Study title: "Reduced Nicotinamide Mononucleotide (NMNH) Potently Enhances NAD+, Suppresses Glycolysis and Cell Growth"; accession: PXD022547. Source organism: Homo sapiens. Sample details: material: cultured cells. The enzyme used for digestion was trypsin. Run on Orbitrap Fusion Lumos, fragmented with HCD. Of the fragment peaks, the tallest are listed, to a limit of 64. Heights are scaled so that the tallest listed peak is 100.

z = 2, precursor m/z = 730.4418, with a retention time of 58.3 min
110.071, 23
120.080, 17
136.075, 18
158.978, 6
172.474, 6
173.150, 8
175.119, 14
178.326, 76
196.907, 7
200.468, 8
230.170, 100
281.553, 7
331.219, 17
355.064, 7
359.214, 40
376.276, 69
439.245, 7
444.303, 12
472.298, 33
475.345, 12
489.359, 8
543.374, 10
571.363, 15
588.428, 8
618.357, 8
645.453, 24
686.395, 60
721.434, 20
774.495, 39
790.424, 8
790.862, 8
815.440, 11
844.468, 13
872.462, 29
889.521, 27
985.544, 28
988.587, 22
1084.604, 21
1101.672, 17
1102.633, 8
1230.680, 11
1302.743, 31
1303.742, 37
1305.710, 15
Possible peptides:
- [+229.1629]-ELVDEGLVK[+229.1629]	near certain, 99%
PTMs: a TMT 6/10/11-plex tag on the N-terminus and a TMT 6/10/11-plex tag on K9
Molecular formula: C60[13C]8H116N12[15N]2O20
Calculated monoisotopic mass: 1458.8699 Da
Share of listed intensity explained: 65%
Cleavages seen: 8 of 8
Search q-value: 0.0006
Precursor neutral mass: 1458.869 Da
Order not shown by the fragments: none
Peak annotations: intact tag 230.170; a1 331.219; b1 359.214; y1 376.276; a2 444.303; b2 472.298; y2 475.345; a3 543.374; b3 571.363; y3 588.428; y4 645.453; b4 686.395; precursor-H2O++ 721.434; y5 774.495; b5 815.440; a6 844.468; b6 872.462; y6 889.521; b7 985.544; y7 988.587; b8 1084.604; y8 1101.672